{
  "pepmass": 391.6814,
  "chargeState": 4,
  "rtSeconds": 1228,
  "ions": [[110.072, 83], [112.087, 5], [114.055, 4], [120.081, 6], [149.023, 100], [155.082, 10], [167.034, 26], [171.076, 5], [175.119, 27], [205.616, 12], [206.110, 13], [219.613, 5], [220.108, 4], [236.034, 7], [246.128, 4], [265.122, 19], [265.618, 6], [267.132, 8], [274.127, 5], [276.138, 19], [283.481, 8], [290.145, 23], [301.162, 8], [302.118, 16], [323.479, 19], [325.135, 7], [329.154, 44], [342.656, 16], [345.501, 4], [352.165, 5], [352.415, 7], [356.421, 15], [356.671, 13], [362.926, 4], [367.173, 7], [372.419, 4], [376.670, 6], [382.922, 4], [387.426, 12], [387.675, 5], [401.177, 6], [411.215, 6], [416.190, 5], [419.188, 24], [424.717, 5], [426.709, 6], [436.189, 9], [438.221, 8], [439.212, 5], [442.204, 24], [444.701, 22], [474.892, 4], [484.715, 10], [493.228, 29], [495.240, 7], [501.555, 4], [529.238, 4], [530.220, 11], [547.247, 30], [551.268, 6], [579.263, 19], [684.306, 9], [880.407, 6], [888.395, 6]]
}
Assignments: 175.119 = y1, 290.145 = y2, 419.188 = y3, 547.247 = y4, 274.127 = y4(2+), 684.306 = y5, 342.656 = y5(2+), 416.190 = y6(2+), 888.395 = y7, 444.701 = y7(2+), 493.228 = y8(2+), 329.154 = y8(3+), 474.892 = y12(3+), 356.421 = y12(4+), 442.204 = b4, 579.263 = b5, 367.173 = b7(2+), 880.407 = b8, 401.177 = y3-H2O, 529.238 = y4-H2O, 530.220 = y4-NH3, 265.122 = y4-H2O(2+), 436.189 = y7-NH3(2+), 484.715 = y8-NH3(2+), 114.055 = a1, 171.076 = a2, 551.268 = a5, 387.426 = p-NH3(4+), 155.082 = int. PG, 301.162 = int. GSR, 438.221 = int. GSRH, 110.072 = immonium H, 112.087 = immonium R-NH3, 120.081 = immonium F, 356.671 = y12(4+)+i, 387.675 = p-NH3(4+)+i
Likeliest peptide: (+26.02)-DGSRHPGFHQEDR [good]
Modified residues: an acetaldehyde adduct on the N-terminus
Monoisotopic mass: 1562.6975 Da
Error: -0.6 ppm
Bonds covered: 10 of 12
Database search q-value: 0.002
Protein: Filaggrin (FLG, P20930)
Observed mass: 1562.696 Da
Order not fixed by the main ion series: G2-R4

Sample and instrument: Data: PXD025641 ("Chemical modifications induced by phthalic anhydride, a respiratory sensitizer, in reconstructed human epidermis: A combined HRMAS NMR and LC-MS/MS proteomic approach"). Taxon: Homo sapiens. The sample: material: reconstructed human epidermis. The protein sample was treated with trypsin for digestion. Which instrument? Q Exactive HF.